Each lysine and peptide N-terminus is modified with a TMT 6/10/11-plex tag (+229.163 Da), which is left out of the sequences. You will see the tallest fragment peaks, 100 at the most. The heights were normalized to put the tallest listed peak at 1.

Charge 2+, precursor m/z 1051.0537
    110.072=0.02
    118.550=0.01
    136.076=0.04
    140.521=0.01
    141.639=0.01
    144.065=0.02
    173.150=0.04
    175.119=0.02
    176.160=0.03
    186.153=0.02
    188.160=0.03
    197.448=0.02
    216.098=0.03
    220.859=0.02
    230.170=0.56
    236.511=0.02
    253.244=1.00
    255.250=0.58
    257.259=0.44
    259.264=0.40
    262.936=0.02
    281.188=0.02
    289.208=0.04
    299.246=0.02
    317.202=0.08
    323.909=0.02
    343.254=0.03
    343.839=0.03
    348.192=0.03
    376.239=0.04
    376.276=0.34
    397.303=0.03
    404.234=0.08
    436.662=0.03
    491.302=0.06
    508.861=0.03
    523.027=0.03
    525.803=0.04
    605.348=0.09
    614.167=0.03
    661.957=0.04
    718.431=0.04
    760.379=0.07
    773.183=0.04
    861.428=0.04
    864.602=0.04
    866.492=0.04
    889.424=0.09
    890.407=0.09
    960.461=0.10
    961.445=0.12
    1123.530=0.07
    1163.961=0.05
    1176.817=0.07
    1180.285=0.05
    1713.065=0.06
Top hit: SSQNNEAYLFINDK [99%]
Mods: only the fixed ones
Explained intensity: 32%
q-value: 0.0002
Protein match: Albumin-2 (P08688)
Position in protein: 13-26
Protein's organism: Pisum sativum
Precursor neutral mass: 2100.093 Da
Residues the ladder does not order: Q3-N5, L9-F10
Labelled peaks: 230.170: whole tag; 376.276: y1; 960.461: b7; 605.348: y3; 889.424: b6; 404.234: b2; 317.202: b1; 1123.530: b8; 760.379: b5; 491.302: y2; 376.239: a2; 718.431: y4; 861.428: a6; 289.208: a1; 136.076: imm Y; 348.192: int AYL

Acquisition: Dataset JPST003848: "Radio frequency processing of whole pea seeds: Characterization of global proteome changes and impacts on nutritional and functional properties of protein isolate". Sample organism: Lathyrus oleraceus subsp. oleraceus. Protein isolate from pea seeds, TMT labelling, fractionation into 8 fractions per plex, LC-MS/MS on Q Exactive. The sample: material: seed protein isolate. The proteins had been digested by trypsin. Instrument used: Q Exactive.